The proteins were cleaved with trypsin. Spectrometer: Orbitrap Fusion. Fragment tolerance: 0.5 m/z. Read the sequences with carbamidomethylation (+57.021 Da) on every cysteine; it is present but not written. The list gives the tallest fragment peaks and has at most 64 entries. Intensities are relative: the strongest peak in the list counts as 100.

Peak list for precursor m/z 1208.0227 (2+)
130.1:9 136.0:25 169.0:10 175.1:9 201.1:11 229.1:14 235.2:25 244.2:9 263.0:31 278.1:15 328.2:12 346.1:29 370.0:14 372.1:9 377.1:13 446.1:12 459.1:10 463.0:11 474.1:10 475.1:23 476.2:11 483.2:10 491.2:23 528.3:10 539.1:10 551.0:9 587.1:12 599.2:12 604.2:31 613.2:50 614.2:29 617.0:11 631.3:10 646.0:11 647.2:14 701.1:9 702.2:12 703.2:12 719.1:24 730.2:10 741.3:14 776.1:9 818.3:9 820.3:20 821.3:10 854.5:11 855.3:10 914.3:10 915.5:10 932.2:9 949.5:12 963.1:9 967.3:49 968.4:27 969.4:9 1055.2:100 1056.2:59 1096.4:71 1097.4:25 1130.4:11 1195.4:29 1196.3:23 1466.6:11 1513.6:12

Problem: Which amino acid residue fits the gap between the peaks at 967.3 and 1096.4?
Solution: They sit 129.1 apart, and that matches glutamate (E) (residue mass 129.0).

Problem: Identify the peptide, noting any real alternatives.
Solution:
  VYNNPDDMSALVEFTDEEGGGR: 99%

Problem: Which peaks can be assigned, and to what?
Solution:
- 175.1: y1
- 346.1: y4
- 475.1: y5
- 604.2: y6
- 820.3: y8
- 967.3: y9
- 1096.4: y10
- 1195.4: y11
- 1466.6: y14
- 914.3: y17^2
- 963.1: y18^2
- 263.0: b2
- 377.1: b3
- 491.2: b4
- 703.2: b6
- 818.3: b7
- 328.2: y4-H2O
- 702.2: y7-NH3
- 474.1: b4-NH3
- 932.2: b8-NH3
- 235.2: a2
- 136.0: imm Y
- 821.3: y8 M+1
- 968.4: y9 M+1
- 1097.4: y10 M+1
- 1196.3: y11 M+1

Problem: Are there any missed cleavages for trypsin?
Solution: None were missed.